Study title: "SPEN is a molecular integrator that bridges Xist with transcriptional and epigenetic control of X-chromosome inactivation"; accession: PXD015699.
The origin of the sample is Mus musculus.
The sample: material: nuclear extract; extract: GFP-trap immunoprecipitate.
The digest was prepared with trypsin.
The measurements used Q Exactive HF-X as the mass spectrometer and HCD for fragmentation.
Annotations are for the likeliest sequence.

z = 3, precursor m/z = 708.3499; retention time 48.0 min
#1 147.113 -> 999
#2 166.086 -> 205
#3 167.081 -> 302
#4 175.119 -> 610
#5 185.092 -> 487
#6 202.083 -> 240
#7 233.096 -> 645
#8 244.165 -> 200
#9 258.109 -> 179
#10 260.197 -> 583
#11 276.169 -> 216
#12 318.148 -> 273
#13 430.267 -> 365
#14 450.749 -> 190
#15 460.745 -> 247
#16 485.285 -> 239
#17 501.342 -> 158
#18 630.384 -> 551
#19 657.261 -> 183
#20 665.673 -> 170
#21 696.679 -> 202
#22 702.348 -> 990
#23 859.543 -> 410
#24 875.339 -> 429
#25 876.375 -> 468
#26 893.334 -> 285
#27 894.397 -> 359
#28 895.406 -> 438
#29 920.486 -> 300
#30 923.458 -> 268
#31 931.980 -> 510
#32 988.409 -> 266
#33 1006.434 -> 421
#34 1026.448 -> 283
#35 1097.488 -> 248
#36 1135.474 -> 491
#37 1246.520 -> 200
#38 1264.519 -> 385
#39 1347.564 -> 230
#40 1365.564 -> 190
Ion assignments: {"147.113": "y1", "260.197": "y2", "501.342": "y4", "630.384": "y5", "430.267": "y7²⁺", "931.980": "y15²⁺", "1006.434": "b8", "1135.474": "b9", "1264.519": "b10", "1365.564": "b11", "923.458": "y15-NH3²⁺", "657.261": "b5-H2O", "875.339": "b7-H2O", "1246.520": "b10-H2O", "1347.564": "b11-H2O", "233.096": "a2", "702.348": "parent-H2O³⁺", "258.109": "internal-EQ"}
Peptide: EMEERMSLEETKEQILK, probability 99%
PTMs: none
Elemental formula: C88H151N23O33S2
Monoisotopic mass: 2122.0286 Da
Matched intensity: 54%
From protein: G protein pathway suppressor 2 (Gps2, Q921N8)
Protein's organism: Mus musculus
Observed mass: 2122.028 Da
Residues whose order the peaks leave open: E1-M2, E3-L8, Q14-I15